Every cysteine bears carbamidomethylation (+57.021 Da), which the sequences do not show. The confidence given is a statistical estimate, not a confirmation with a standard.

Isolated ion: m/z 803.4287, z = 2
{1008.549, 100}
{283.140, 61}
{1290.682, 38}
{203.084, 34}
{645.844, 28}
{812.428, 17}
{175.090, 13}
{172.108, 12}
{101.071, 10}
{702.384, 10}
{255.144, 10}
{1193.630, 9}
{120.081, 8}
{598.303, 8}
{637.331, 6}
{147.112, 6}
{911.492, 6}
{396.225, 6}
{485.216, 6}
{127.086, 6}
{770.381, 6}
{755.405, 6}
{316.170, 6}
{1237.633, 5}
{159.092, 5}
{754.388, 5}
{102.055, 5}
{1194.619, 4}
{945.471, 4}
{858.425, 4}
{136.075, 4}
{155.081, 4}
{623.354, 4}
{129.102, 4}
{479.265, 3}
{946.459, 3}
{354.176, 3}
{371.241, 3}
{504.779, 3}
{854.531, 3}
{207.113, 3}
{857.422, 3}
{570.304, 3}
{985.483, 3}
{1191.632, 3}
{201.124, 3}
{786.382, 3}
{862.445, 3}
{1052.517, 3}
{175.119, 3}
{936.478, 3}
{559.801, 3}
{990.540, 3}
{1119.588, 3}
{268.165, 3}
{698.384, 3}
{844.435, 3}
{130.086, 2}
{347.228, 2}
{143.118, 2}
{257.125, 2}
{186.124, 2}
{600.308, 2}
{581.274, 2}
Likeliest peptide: AMLPGQPVGGGFFTVK [0.99]
PTMs: none | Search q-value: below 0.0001 | Order not shown by the fragments: A1-M2, G5-Q6, G11-F13, T14-V15
Ions assigned:
m/z 101.07: imm(Q)
m/z 120.08: imm(F)
m/z 127.09: PG-CO internal
m/z 129.10: y1-H2O+
m/z 130.09: y1-NH3+
m/z 147.11: y1+
m/z 155.08: PG internal
m/z 175.09: a2+
m/z 201.12: TV internal
m/z 203.08: b2+
m/z 268.17: LPG internal
m/z 283.14: PGQ internal
m/z 316.17: b3+
m/z 347.23: y3+
m/z 396.23: LPGQ internal
m/z 504.78: y10++
m/z 559.80: y11-H2O++
m/z 570.30: a6+
m/z 581.27: b6-NH3+
m/z 598.30: b6+
m/z 623.35: y5-H2O+
m/z 637.33: y13-NH3++
m/z 645.84: y13++
m/z 698.38: y6+
m/z 702.38: y14++
m/z 755.41: y7+
m/z 812.43: y8+
m/z 911.49: y9+
m/z 990.54: y10-H2O+
m/z 1008.55: y10+
m/z 1119.59: y11-NH3+
m/z 1193.63: y12+
m/z 1290.68: y13+

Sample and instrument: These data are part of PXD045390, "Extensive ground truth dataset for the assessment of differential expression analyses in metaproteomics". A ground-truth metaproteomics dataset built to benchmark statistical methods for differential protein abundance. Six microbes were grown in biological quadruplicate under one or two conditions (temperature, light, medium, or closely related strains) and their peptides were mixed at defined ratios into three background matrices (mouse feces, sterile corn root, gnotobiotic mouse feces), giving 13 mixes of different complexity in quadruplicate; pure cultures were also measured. The protease used was trypsin. Precursors were fragmented using HCD; instrument: Orbitrap Exploris 480.